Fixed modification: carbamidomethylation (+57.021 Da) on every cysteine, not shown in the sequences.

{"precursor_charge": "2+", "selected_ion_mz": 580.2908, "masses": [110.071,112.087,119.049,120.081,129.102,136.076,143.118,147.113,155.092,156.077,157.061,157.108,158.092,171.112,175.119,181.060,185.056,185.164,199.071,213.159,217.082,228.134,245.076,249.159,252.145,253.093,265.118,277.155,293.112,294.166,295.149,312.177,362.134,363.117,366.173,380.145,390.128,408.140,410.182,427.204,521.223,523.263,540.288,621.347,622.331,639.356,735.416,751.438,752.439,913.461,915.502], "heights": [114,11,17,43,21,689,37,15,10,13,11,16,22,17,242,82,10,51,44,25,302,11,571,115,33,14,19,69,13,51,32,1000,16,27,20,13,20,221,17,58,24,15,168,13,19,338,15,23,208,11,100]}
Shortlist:
1. DEYLVLDHR, 0.99
PTMs: none; Calculated mass: 1158.5669 Da; Precursor error: +0.1 ppm; Bonds covered: 7 of 8; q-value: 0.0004; Order not fixed by the main ion series: D1-E2
Ion assignments: 110.07 Imm-H | 112.09 Imm-R-NH3 | 136.08 Imm-Y | 157.11 y1-H2O | 158.09 y1-NH3 | 175.12 y1 | 185.16 LV-CO internal | 213.16 LV internal | 217.08 a2 | 245.08 b2 | 249.16 YL-CO internal | 253.09 DH internal | 265.12 EY-CO internal | 277.16 YL internal | 293.11 EY internal | 294.17 y2-H2O | 295.15 y2-NH3 | 312.18 y2 | 380.15 a3 | 390.13 b3-H2O | 408.14 b3 | 410.18 y3-NH3 | 427.20 y3 | 521.22 b4 | 523.26 y4-NH3 | 540.29 y4 | 621.35 y5-H2O | 622.33 y5-NH3 | 639.36 y5 | 735.42 y6-NH3 | 752.44 y6 | 915.50 y7

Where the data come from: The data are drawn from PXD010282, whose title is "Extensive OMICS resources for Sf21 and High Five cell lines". Organisms in this study: Spodoptera frugiperda and Trichoplusia ni. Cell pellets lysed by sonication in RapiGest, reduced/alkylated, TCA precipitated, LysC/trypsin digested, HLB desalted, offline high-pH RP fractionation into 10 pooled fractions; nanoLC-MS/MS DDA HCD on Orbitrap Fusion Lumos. Experimental condition: strain: Sf21; material: cells; extract: tryptic peptides, high pH reversed-phase prefractionated; method: MaxQuant Andromeda peak list, HCD FTMS. Digestion of the proteins employed trypsin. Peaks come from MaxQuant's processed lists, in which most multiply charged fragments are given as 1+.